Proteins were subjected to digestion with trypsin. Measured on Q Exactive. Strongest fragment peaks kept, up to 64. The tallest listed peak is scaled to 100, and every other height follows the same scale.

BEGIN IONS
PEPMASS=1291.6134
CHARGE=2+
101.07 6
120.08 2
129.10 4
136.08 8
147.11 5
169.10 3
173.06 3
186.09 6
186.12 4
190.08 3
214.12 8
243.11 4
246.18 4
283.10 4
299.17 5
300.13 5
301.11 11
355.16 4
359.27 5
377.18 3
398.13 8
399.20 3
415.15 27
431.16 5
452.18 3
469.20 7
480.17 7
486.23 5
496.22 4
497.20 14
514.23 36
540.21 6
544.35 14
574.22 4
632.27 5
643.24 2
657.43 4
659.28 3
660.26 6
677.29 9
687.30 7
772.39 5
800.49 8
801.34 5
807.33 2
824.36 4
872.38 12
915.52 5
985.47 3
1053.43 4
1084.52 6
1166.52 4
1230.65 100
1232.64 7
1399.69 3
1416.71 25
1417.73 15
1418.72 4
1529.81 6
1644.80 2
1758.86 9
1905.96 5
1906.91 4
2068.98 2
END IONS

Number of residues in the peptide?
The peptide has 22 residues.

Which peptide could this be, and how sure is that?
DGQNVYFNDIWPSMDE[Methyl]INALVK (confidence 0.90)

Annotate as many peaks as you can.
mz,ion
101.07,immonium Q
120.08,immonium F
129.10,y1-H2O+
136.08,immonium Y
147.11,y1+
173.06,b2+
186.09,internal GQ
186.12,internal NV-CO
214.12,internal NV
243.11,internal QN
246.18,y2+
283.10,b3-H2O+
299.17,internal INA
300.13,internal GQN
301.11,b3+
359.27,y3+
377.18,internal NVY
398.13,b4-NH3+
415.15,b4+
431.16,internal PSMD
486.23,a5+
496.22,b5-H2O+
497.20,b5-NH3+
514.23,b5+
540.21,internal YFND
544.35,y5+
574.22,internal PSMDE[Methyl]
657.43,y6+
659.28,b6-H2O+
660.26,b6-NH3+
677.29,b6+
687.30,internal PSMDE[Methyl]I
800.49,y7+
807.33,b7-NH3+
824.36,b7+
915.52,y8+
1053.43,b9+
1084.52,y18++
1166.52,b10+
1230.65,y11+
1399.69,y12-NH3+
1416.71,y12+
1529.81,y13+
1644.80,y14+
1758.86,y15+
1905.96,y16+
2068.98,y17+